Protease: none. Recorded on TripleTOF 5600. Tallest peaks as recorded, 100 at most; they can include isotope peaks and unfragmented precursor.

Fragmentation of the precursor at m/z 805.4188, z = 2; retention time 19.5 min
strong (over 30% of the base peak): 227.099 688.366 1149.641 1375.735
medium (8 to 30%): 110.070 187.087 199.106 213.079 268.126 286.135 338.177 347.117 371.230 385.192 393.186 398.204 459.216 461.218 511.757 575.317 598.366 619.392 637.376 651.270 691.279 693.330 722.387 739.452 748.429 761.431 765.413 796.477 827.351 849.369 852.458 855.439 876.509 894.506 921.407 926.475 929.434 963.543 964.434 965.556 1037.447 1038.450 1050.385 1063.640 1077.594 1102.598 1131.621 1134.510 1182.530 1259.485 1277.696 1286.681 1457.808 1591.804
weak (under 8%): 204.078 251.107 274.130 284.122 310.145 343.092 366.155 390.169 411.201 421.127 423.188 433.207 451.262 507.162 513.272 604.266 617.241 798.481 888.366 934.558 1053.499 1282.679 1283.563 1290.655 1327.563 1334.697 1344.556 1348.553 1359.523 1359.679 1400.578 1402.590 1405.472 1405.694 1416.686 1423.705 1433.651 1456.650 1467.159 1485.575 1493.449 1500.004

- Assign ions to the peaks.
  - 110.070: immonium H
- 274.130: y3
- 393.186: y4-H2O
- 411.201: y4
- 433.207: a4
- 451.262: ILHS internal
- 461.218: b4
- 513.272: PSTVQ internal
- 575.317: y11 2+
- 637.376: y6
- 688.366: y13 2+
- 748.429: y7-NH3
- 765.413: y7
- 965.556: y9
- 1131.621: y11-H2O
- 1149.641: y11
- 1375.735: y13
- 1405.694: b13-H2O
- 1423.705: b13

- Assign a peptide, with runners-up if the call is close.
  1. YAPEPSTVQILHSPA (confidence 99%)

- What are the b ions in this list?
  b4 and b13.

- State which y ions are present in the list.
  y3, y4, y6, y7, y9, y11 and y13.

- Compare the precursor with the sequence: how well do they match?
  Expected m/z 805.4147; deviation +5.1 ppm.

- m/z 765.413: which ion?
  The annotation at m/z 765.413 is y7, which stands for the last 7 residues (QILHSPA), charge 1+.